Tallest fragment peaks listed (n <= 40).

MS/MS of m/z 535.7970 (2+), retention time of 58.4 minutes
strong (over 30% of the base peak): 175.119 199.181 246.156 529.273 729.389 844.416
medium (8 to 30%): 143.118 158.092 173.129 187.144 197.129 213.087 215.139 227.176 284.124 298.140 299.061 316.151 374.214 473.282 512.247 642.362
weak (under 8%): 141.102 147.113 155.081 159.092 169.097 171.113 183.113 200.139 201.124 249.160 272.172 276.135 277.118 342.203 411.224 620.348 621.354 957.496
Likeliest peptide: LLDSLPADAR, high
Mods: none | Explained intensity: 76% | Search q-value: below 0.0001 | Species: Equus caballus | Residues whose order the peaks leave open: P6-D8
Fragment matches:
175.119: y1 +R
246.156: y2 +A
529.273: y5 +PAD
642.362: y6 +L
729.389: y7 +S
844.416: y8 +D
957.496: y9 +L
227.176: b2 +LL
342.203: b3 +D
158.092: y1-NH3
512.247: y5-NH3
411.224: b4-H2O
199.181: a2
141.102: int(PA-CO)
169.097: int(PA)
173.129: int(SL-CO)
183.113: int(SL-H2O)
201.124: int(SL)
284.124: int(PAD)
298.140: int(LDS-H2O)
316.151: int(LDS)

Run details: Taxon: Equus caballus. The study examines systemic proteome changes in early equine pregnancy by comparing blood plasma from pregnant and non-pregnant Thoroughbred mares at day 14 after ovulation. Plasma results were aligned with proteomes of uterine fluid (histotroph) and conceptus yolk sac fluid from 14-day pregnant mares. Digested with trypsin. Fragmentation mode: HCD.